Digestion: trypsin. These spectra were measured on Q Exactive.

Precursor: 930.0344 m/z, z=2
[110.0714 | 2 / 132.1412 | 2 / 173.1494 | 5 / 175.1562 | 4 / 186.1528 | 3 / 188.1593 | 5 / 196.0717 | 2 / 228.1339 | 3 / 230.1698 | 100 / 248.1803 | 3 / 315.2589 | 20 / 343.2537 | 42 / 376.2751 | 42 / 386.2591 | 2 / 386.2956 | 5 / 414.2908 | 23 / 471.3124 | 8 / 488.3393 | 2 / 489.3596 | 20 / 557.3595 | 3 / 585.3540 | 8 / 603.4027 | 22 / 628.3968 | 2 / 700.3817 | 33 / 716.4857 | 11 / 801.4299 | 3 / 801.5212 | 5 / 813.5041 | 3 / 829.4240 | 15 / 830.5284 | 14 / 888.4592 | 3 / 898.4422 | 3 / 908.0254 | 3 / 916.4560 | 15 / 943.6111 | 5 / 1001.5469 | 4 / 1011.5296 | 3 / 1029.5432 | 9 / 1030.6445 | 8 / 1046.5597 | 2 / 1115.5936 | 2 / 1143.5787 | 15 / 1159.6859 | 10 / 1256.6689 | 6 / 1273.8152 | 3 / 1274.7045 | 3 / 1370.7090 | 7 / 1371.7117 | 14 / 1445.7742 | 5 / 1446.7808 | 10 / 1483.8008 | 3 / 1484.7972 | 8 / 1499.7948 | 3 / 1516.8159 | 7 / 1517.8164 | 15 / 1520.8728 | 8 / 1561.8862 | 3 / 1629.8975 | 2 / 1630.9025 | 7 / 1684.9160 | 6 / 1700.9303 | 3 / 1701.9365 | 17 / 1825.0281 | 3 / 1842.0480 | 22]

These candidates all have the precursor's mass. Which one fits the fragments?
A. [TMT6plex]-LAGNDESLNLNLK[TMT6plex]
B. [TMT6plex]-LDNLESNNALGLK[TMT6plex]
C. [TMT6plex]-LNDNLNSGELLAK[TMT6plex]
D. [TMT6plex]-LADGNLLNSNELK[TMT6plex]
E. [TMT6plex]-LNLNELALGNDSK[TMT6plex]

[TMT6plex]-LAGNDESLNLNLK[TMT6plex], listed as A. Match counts for b and y ions: 23 for A, 6 for B, 4 for C, 10 for D and 4 for E.

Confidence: 99%
Identified fragments:
228.1339  int LN
230.1698  cleaved tag
315.2589  a1
343.2537  b1
376.2751  y1
386.2956  a2
414.2908  b2
471.3124  b3
489.3596  y2
557.3595  a4
585.3540  b4
603.4027  y3
700.3817  b5
716.4857  y4
801.4299  a6
813.5041  y5-NH3
829.4240  b6
830.5284  y5
888.4592  a7
898.4422  b7-H2O
916.4560  b7
943.6111  y6
1001.5469  a8
1011.5296  b8-H2O
1029.5432  b8
1030.6445  y7
1115.5936  a9
1143.5787  b9
1159.6859  y8
1256.6689  b10
1274.7045  y9
1370.7090  b11
1445.7742  y11
1483.8008  b12
1499.7948  y12-NH3
1516.8159  y12